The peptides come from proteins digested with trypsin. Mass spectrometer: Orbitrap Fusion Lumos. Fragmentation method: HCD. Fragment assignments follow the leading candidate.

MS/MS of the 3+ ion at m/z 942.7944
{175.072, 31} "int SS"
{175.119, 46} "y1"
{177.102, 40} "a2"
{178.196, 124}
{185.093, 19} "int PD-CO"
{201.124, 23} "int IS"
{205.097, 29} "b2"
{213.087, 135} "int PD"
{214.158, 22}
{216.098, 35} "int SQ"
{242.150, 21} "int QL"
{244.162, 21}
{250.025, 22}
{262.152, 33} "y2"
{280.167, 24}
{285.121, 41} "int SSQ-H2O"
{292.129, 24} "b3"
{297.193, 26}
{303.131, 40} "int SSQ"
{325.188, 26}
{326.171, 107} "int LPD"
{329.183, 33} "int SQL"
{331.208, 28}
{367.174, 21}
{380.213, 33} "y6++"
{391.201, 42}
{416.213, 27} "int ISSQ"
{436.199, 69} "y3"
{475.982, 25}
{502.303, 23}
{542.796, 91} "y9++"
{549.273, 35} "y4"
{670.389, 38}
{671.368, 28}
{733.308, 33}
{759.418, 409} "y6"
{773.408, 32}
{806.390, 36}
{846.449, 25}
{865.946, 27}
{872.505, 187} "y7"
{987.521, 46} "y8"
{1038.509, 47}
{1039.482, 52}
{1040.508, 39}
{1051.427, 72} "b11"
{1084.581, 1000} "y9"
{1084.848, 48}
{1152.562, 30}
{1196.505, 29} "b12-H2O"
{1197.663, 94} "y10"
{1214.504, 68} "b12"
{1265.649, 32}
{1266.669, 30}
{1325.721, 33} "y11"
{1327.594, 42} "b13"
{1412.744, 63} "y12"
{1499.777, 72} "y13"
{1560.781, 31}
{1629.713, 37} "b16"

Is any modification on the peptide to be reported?
Yes, as follows: propionamide on C24.

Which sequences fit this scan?
GFSSTDGDAVNYISSQLPDLPILC(pam)SR (confidence 90%)

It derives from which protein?
PALM2-AKAP2 fusion protein (PALM2AKAP2, Q9Y2D5), residues 125 to 150.